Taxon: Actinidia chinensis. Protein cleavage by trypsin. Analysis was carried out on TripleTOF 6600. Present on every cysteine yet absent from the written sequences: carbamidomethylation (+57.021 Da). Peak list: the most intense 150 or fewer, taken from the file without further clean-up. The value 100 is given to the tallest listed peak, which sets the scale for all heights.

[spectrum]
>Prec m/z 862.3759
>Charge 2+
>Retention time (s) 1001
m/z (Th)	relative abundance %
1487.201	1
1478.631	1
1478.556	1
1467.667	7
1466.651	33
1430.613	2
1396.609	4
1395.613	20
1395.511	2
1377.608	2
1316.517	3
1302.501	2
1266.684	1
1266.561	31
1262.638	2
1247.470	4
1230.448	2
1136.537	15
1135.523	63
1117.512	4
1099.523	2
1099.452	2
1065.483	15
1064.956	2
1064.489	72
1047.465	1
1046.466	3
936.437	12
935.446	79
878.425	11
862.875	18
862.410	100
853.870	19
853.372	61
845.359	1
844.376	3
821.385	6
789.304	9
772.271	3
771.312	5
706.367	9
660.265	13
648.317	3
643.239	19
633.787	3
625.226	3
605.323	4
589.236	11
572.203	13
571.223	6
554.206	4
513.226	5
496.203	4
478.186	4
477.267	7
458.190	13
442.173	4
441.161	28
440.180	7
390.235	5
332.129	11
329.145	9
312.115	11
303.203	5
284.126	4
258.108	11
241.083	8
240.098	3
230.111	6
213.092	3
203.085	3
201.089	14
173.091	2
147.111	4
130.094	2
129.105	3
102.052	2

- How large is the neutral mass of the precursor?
  From (m/z − 1.00728) × 2 we get 1722.737 Da.

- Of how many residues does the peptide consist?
  Peptide length = 17 residues.

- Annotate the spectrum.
  - 147.111: y1
- 173.091: int(EA-CO)
- 201.089: int(EA)
- 203.085: int(MA)
- 230.111: a2
- 240.098: b2-H2O
- 241.083: b2-NH3
- 258.108: b2
- 303.203: y3
- 312.115: b3-NH3
- 329.145: b3
- 332.129: int(AEM)
- 390.235: y4
- 440.180: b4-H2O
- 441.161: b4-NH3
- 458.190: b4
- 477.267: y5
- 571.223: b5-H2O
- 572.203: b5-NH3
- 589.236: b5
- 605.323: y6
- 633.787: y13^2+
- 643.239: b6-NH3
- 660.265: b6
- 706.367: y7
- 771.312: b7-H2O
- 772.271: b7-NH3
- 789.304: b7
- 821.385: y8
- 853.372: precursor-H2O^2+
- 853.870: precursor-H2O^2+ isotope
- 878.425: y9
- 935.446: y10
- 1046.466: y11-H2O
- 1047.465: y11-H2O isotope
- 1064.489: y11
- 1065.483: y11 isotope
- 1117.512: y12-H2O
- 1135.523: y12
- 1230.448: b12-NH3
- 1247.470: b12
- 1266.561: y13
- 1316.517: b13-H2O
- 1377.608: y14-H2O
- 1395.613: y14
- 1396.609: y14 isotope
- 1466.651: y15
- 1478.556: b15

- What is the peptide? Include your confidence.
  QEAEMAEGGDTQSSGVK - very high, 99%